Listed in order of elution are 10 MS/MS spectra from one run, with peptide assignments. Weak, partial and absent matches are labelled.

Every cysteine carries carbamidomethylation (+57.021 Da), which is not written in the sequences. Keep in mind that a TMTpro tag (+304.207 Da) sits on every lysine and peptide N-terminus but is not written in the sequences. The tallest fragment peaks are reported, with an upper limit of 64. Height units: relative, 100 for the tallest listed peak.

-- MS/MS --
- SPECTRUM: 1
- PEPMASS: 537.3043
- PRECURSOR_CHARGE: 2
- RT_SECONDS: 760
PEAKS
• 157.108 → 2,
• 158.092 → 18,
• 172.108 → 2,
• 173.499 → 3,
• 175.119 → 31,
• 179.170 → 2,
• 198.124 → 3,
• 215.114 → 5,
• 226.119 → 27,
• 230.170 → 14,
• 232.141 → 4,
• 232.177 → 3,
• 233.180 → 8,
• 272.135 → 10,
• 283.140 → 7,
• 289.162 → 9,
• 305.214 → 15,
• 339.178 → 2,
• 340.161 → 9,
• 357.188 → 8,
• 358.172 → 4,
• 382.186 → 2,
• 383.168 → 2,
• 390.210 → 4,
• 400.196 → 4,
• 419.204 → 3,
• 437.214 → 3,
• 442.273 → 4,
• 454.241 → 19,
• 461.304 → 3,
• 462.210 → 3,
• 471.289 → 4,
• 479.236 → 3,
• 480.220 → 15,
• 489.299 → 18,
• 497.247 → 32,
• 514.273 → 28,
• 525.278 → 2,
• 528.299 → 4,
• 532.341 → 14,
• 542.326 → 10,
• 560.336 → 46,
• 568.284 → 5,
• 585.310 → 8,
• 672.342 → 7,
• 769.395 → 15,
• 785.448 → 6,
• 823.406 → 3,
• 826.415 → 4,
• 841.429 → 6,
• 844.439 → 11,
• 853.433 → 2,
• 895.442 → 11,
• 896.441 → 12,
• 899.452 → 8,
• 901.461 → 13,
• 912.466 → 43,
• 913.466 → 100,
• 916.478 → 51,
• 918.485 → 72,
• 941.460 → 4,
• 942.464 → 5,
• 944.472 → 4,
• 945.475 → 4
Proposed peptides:
* PSAPQGGR - 85%
Modifications: only the fixed ones
Order taken from the database: P4-Q5
Annotated peaks: {"y1-H2O": 157.108, "y1-NH3": 158.092, "y1": 175.119, "y2-NH3": 215.114, "y2": 232.141, "y3-NH3": 272.135, "int PQG": 283.140, "y3": 289.162, "whole tag": 305.214, "int PQGG": 340.161, "y4-NH3": 400.196, "a2": 461.304, "b2-H2O": 471.289, "b2": 489.299, "y5-NH3": 497.247, "y5": 514.273, "precursor-H2O²⁺": 528.299, "a3": 532.341, "b3-H2O": 542.326, "b3": 560.336, "y6-NH3": 568.284, "y6": 585.310, "y7": 672.342, "b5": 785.448}

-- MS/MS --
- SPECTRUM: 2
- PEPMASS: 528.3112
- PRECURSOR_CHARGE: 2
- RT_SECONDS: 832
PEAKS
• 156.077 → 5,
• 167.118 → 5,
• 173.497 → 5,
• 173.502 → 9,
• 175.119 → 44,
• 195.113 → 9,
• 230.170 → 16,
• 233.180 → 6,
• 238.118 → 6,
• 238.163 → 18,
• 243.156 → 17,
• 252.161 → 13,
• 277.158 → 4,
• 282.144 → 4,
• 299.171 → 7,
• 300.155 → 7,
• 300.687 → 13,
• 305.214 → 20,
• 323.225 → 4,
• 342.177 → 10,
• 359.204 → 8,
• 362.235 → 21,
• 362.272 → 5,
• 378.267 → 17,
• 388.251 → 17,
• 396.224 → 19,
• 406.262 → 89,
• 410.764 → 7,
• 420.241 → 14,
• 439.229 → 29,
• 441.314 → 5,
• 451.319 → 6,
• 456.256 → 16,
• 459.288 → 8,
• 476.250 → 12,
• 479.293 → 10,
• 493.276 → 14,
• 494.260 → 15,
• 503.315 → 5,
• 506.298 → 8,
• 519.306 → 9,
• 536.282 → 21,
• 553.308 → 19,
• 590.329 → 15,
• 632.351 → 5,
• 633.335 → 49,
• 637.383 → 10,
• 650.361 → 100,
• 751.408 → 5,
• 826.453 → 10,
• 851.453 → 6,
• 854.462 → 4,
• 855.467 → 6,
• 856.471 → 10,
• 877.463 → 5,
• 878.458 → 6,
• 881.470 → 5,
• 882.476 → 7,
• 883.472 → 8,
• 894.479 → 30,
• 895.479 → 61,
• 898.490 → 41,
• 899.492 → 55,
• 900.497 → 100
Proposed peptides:
* TPPPPSR - 75%
Annotated peaks: {"y1": 175.119, "y5²⁺": 277.158, "int PPS": 282.144, "whole tag": 305.214, "y3-NH3": 342.177, "y3": 359.204, "a1": 378.267, "b1": 406.262, "y4-NH3": 439.229, "y4": 456.256, "int PPPPS": 476.250, "b2": 503.315, "precursor-H2O²⁺": 519.306, "y5-NH3": 536.282, "y5": 553.308, "y6-H2O": 632.351, "y6-NH3": 633.335, "y6": 650.361}

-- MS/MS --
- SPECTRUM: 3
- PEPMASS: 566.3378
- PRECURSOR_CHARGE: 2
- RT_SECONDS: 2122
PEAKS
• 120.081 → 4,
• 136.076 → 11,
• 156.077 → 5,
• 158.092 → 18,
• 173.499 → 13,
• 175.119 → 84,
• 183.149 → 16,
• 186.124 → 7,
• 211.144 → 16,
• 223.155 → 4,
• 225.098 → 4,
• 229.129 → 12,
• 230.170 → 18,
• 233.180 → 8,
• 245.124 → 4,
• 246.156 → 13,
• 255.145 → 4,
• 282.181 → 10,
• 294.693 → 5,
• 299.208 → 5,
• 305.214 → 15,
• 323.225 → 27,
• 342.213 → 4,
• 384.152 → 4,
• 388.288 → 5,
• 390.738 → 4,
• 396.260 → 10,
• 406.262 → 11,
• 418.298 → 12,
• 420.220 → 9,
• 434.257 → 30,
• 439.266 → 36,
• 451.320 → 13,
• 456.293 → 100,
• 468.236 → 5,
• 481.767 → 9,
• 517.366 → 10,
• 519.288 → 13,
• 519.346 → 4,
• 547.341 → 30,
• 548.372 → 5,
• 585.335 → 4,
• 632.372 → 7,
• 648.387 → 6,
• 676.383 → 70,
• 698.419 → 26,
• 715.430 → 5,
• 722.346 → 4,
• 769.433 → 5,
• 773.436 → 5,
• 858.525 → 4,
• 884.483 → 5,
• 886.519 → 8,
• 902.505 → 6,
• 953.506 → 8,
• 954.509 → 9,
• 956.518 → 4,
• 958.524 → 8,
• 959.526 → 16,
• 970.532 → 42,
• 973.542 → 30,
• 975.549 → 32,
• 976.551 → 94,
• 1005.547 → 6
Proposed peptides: not identified

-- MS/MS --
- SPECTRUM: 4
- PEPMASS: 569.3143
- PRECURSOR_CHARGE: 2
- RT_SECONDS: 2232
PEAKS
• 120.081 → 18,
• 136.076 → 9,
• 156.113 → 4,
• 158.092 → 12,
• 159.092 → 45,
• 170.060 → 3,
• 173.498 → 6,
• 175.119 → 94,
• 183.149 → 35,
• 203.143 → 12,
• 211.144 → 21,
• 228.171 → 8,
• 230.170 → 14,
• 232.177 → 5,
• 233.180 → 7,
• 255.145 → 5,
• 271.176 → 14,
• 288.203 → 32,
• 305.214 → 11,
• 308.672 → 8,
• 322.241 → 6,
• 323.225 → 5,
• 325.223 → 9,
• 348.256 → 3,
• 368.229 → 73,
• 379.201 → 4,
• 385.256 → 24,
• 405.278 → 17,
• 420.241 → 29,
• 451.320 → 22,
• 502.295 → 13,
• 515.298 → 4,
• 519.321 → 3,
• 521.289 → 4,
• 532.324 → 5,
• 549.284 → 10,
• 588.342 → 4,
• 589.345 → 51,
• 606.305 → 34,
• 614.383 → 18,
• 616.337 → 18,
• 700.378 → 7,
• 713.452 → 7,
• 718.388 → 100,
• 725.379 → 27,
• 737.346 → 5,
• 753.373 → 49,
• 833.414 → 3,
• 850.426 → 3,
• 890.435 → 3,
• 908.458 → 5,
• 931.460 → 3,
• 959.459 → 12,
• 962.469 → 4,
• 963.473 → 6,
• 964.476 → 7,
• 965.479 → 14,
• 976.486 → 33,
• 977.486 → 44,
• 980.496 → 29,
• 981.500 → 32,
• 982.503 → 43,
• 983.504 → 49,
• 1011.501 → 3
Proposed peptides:
* DEGFPIR - 95%
Modifications: only the fixed ones
Protein: Leucine-rich PPR motif-containing protein, mitochondrial (Lrpprc, Q5SGE0)
Residues: 431-437
Order taken from the database: none
Annotated peaks: {"imm. F": 120.081, "y1-NH3": 158.092, "y1": 175.119, "int PI-CO": 183.149, "int PI": 211.144, "y2-NH3": 271.176, "y2": 288.203, "whole tag": 305.214, "y3-NH3": 368.229, "y3": 385.256, "b1": 420.241, "y4-NH3": 515.298, "a2": 521.289, "y4": 532.324, "b2": 549.284, "y5": 589.345, "b3": 606.305, "y6-H2O": 700.378, "y6": 718.388, "a4": 725.379, "b4": 753.373, "b5": 850.426}

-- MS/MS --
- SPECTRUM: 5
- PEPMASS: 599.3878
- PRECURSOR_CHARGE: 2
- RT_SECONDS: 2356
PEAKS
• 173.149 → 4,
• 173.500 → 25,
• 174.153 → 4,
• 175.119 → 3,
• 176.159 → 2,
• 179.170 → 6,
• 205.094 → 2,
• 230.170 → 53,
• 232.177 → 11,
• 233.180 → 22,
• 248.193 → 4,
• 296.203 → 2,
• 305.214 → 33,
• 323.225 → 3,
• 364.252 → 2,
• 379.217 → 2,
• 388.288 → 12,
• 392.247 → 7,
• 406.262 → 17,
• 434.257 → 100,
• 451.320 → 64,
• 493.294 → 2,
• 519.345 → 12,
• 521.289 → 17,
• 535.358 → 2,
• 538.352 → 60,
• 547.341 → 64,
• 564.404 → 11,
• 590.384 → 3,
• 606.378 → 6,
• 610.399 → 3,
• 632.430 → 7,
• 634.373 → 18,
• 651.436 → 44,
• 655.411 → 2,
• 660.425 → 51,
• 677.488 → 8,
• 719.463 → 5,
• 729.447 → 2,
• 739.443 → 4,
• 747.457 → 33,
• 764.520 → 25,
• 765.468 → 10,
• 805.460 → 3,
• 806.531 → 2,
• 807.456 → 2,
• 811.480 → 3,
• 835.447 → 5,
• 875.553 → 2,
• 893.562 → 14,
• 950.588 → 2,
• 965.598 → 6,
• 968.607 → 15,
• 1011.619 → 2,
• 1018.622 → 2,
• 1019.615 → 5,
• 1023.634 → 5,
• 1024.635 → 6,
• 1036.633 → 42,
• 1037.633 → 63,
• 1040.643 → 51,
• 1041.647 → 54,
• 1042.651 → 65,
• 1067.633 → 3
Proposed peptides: unknown

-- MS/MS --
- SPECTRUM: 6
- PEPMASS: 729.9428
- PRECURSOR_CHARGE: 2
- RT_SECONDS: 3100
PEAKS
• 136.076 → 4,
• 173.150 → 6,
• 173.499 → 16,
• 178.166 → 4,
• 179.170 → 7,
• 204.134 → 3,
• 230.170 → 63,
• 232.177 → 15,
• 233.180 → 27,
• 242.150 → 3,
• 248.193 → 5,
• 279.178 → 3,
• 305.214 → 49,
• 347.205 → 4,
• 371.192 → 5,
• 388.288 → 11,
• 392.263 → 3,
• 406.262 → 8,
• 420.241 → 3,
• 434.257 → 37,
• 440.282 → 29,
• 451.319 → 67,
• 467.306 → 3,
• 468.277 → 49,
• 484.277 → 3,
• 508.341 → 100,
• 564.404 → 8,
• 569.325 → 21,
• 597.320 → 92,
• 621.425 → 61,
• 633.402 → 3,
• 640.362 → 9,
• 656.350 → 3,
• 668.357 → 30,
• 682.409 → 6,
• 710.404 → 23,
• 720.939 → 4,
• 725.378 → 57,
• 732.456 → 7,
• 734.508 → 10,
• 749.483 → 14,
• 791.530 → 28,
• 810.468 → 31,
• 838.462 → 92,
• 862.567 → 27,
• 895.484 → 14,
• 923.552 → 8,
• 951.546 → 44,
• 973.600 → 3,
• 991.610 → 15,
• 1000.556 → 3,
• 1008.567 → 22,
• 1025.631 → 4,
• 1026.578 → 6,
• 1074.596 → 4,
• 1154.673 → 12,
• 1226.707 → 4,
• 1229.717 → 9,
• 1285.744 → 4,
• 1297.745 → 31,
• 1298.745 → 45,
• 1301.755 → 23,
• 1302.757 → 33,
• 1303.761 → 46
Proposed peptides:
* EYIQGLK - 90%
Modifications: only the fixed ones
Protein: All-trans-retinol 13,14-reductase (Retsat, Q8VHE9)
Residues: 174-180
Order taken from the database: none
Annotated peaks: {"imm. Y": 136.076, "whole tag": 305.214, "a1": 406.262, "b1": 434.257, "y1": 451.319, "y2": 564.404, "a2": 569.325, "b2": 597.320, "y3": 621.425, "a3": 682.409, "b3": 710.404, "precursor-H2O²⁺": 720.939, "y4-NH3": 732.456, "y4": 749.483, "a4": 810.468, "b4": 838.462, "y5": 862.567, "b5": 895.484, "b6": 1008.567, "y6": 1025.631}

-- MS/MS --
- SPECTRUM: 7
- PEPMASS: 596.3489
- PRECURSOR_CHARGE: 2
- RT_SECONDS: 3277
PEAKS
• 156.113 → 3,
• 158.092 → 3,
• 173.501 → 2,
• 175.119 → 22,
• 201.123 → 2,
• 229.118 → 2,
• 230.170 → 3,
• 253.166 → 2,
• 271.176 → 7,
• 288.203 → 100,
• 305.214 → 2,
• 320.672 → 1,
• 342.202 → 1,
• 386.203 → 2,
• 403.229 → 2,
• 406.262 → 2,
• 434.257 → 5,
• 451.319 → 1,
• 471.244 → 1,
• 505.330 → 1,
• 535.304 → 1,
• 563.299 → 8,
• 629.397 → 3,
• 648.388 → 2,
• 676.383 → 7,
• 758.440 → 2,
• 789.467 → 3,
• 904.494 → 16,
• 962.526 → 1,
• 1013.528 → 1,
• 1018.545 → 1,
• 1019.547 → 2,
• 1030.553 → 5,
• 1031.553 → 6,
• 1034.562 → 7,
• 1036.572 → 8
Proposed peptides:
* EELLDIR - 85%
Modifications: only the fixed ones
Order taken from the database: none
Annotated peaks: {"y1-NH3": 158.092, "y1": 175.119, "int LD-CO": 201.123, "int LD": 229.118, "y2-NH3": 271.176, "y2": 288.203, "whole tag": 305.214, "int LLD": 342.202, "y3-NH3": 386.203, "y3": 403.229, "a1": 406.262, "b1": 434.257, "int ELLD": 471.244, "a2": 535.304, "b2": 563.299, "y5": 629.397, "a3": 648.388, "b3": 676.383, "y6": 758.440, "b4": 789.467, "b5": 904.494}

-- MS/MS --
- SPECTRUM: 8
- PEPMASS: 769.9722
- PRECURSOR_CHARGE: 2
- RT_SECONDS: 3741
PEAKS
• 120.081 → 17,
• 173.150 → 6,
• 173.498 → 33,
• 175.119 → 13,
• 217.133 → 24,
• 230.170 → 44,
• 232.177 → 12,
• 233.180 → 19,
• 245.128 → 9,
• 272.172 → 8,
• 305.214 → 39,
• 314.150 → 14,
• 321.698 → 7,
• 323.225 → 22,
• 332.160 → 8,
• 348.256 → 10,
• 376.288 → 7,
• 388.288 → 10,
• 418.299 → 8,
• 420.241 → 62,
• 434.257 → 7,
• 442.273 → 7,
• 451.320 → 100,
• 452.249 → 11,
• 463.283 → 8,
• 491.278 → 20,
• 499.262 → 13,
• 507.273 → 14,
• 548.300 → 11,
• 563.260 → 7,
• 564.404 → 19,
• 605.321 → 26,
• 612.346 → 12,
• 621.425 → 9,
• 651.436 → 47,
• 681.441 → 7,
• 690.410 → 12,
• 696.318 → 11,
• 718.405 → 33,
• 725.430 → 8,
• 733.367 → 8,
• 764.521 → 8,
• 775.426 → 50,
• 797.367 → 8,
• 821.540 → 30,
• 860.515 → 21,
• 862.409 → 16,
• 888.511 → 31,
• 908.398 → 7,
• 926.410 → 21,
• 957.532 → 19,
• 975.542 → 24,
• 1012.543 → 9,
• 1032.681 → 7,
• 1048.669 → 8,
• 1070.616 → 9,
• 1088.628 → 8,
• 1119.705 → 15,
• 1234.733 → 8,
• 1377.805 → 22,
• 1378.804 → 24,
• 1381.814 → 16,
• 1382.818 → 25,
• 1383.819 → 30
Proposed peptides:
* GEGGAVLSLK - 95%
Modifications: only the fixed ones
Protein: Eva-1 homolog A, regulator of programmed cell death (Eva1a, A0A8I6GHW1)
Residues: 23-32
Order taken from the database: G1-E2, A5-V6
Annotated peaks: {"whole tag": 305.214, "y1": 451.320, "a2": 463.283, "b2": 491.278, "b3": 548.300, "y2": 564.404, "b4": 605.321, "y3": 651.436, "y4": 764.521, "b6": 775.426, "a7": 860.515, "b7": 888.511, "b8-H2O": 957.532, "b8": 975.542, "y8": 1048.669, "b9-H2O": 1070.616, "b9": 1088.628}

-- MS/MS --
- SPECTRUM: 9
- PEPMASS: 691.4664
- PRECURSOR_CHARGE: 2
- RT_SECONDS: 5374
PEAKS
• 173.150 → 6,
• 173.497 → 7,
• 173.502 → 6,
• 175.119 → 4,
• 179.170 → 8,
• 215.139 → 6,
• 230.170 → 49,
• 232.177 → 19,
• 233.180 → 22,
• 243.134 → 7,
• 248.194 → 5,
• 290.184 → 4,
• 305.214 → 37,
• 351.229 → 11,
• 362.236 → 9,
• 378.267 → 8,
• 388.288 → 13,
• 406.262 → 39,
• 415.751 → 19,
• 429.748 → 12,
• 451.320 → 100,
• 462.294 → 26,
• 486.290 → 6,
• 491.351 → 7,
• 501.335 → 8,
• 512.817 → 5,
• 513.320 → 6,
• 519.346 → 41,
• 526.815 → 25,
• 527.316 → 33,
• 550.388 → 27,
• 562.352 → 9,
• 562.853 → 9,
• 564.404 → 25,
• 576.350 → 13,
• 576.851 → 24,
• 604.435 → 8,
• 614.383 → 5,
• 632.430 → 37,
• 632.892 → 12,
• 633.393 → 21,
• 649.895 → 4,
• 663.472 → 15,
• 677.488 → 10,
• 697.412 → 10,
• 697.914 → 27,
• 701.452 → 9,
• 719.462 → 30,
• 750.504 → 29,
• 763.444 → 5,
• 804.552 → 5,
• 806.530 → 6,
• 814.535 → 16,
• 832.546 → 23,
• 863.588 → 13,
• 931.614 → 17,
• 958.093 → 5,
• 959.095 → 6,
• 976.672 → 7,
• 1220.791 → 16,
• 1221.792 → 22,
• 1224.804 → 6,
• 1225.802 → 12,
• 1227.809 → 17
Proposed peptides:
* TLLSVLK - 75%
* TILSVIK - 15%
Mass alone cannot separate the I and L versions.
Annotated peaks for the leading candidate: {"whole tag": 305.214, "a1": 378.267, "b1": 406.262, "y1": 451.320, "a2": 491.351, "b2-H2O": 501.335, "b2": 519.346, "y2": 564.404, "a3": 604.435, "b3": 632.430, "y3": 663.472, "b4-H2O": 701.452, "b4": 719.462, "y4": 750.504, "y5": 863.588, "b6": 931.614, "y6": 976.672}

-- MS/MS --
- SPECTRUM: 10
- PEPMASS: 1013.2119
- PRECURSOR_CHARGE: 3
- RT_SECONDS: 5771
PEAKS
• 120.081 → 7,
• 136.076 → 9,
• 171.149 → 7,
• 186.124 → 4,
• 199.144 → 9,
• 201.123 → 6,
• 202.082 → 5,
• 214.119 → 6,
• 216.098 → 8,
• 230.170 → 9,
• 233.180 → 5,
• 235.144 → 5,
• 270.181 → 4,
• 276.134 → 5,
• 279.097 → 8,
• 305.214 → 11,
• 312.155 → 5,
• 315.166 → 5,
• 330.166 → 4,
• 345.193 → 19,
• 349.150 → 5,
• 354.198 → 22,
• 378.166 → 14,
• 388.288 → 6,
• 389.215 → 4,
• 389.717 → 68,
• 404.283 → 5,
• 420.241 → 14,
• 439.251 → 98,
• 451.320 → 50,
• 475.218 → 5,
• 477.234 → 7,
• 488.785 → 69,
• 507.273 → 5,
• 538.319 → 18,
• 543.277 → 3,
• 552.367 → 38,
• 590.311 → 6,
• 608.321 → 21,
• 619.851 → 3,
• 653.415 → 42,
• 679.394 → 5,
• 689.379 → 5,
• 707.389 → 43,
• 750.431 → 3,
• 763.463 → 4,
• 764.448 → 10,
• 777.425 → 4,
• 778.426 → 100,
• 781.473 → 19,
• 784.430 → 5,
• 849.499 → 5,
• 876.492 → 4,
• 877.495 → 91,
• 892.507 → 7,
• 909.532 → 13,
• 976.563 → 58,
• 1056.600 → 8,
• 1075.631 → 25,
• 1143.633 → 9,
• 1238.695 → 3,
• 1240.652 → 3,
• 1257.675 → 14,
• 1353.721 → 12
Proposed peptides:
* DSTVAVVVYDITNVNSFQQTTK - 99%
Modifications: only the fixed ones
Order taken from the database: I11-V14
Annotated peaks: {"imm. F": 120.081, "imm. Y": 136.076, "int VV-CO": 171.149, "int NV-CO": 186.124, "int VV": 199.144, "int TV": 201.123, "int NS": 202.082, "int NV": 214.119, "int TN": 216.098, "int VAV": 270.181, "int FQ": 276.134, "int YD": 279.097, "whole tag": 305.214, "int DIT-H2O": 312.155, "int TNV": 315.166, "int DIT": 330.166, "int NSF": 349.150, "int VYD": 378.166, "b1": 420.241, "y1": 451.320, "int VVYD": 477.234, "b2": 507.273, "y2": 552.367, "b3-H2O": 590.311, "b3": 608.321, "y3": 653.415, "a4": 679.394, "b4-H2O": 689.379, "b4": 707.389, "a5": 750.431, "y4-H2O": 763.463, "y4-NH3": 764.448, "b5": 778.426, "y4": 781.473, "a6": 849.499, "b6": 877.495, "y5-NH3": 892.507, "y5": 909.532, "b7": 976.563, "y6": 1056.600, "b8": 1075.631, "y7": 1143.633, "b9": 1238.695, "y8-NH3": 1240.652, "y8": 1257.675, "b10": 1353.721}

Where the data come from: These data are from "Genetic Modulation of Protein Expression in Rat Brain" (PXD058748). Organism of origin: Rattus norvegicus. Sample conditions: material: whole brain. Proteolysis was carried out with trypsin. Tandem mass spectra were obtained on Orbitrap Fusion by means of HCD fragmentation.